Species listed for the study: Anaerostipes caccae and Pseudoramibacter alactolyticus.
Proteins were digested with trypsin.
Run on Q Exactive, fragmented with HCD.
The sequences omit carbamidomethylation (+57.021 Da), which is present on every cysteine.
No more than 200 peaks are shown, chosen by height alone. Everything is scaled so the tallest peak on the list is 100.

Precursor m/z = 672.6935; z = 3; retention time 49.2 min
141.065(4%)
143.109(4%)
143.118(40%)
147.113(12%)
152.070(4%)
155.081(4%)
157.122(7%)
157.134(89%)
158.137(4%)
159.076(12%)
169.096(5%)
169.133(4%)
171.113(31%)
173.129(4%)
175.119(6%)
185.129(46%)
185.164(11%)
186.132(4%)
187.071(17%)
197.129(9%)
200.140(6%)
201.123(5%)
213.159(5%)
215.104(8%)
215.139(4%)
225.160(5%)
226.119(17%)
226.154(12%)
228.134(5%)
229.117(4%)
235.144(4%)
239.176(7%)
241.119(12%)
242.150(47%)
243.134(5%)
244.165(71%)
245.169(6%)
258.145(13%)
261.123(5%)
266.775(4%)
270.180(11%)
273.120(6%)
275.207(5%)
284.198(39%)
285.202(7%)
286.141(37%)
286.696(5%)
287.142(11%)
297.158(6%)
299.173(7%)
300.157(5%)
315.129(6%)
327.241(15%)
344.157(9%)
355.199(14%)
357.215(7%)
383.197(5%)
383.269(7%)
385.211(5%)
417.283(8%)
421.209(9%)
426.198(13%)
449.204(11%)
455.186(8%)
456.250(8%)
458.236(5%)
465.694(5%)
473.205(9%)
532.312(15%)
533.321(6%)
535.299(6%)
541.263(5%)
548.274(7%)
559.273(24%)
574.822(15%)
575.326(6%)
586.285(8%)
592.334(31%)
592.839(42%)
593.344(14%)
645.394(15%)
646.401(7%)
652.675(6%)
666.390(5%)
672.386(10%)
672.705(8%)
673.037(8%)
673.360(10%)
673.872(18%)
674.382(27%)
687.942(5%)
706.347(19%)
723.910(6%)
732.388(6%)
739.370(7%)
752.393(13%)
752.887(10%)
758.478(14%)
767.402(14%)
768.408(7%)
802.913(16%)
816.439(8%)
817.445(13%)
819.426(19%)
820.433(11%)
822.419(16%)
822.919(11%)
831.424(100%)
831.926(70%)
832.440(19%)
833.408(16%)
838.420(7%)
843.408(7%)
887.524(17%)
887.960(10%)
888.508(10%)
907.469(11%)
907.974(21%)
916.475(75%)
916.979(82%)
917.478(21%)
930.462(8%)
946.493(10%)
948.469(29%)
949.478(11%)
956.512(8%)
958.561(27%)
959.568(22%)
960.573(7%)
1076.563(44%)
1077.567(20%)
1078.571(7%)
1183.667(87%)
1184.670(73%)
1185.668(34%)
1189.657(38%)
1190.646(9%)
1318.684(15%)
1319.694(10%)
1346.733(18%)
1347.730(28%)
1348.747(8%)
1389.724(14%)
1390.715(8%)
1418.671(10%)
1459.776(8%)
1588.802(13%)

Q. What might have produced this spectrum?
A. ALGIGTNAEIKELFGEEPK 99%

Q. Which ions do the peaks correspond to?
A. 141.065 [GT-H2O internal] | 143.118 [LG-CO internal] | 147.113 [y1] | 157.134 [a2] | 158.137 [a2 13C] | 159.076 [GT internal] | 171.113 [LG internal] | 185.129 [b2] | 186.132 [b2 13C] | 187.071 [GE internal] | 215.139 [EI-CO internal] | 226.154 [y2-H2O] | 228.134 [GIG internal] | 242.150 [b3] | 243.134 [EI internal] | 244.165 [y2] | 245.169 [y2 13C] | 258.145 [KE internal] | 273.120 [GTN internal] | 284.198 [LGI internal] | 285.202 [LGI internal 13C] | 315.129 [NAE internal] | 344.157 [GTNA internal] | 355.199 [y3-H2O] | 541.263 [y5-H2O] | 559.273 [y5] | 706.347 [y6] | 752.393 [y13^2+] | 802.913 [y14^2+] | 819.426 [y7] | 820.433 [y7 13C] | 822.419 [y15-H2O^2+] | 822.919 [y15-H2O^2+ 13C] | 831.424 [y15^2+] | 831.926 [y15^2+ 13C] | 887.960 [y16^2+] | 907.469 [y17-H2O^2+] | 907.974 [y17-H2O^2+ 13C] | 916.475 [y17^2+] | 916.979 [y17^2+ 13C] | 917.478 [y17^2+ 13C2] | 930.462 [y8-H2O] | 948.469 [y8] | 949.478 [y8 13C] | 1076.563 [y9] | 1077.567 [y9 13C] | 1078.571 [y9 13C2] | 1189.657 [y10] | 1318.684 [y11] | 1319.694 [y11 13C] | 1389.724 [y12]

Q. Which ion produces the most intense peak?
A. The annotation at m/z 831.424 is y15^2+, which stands for the last 15 residues (GTNAEIKELFGEEPK), charge 2+.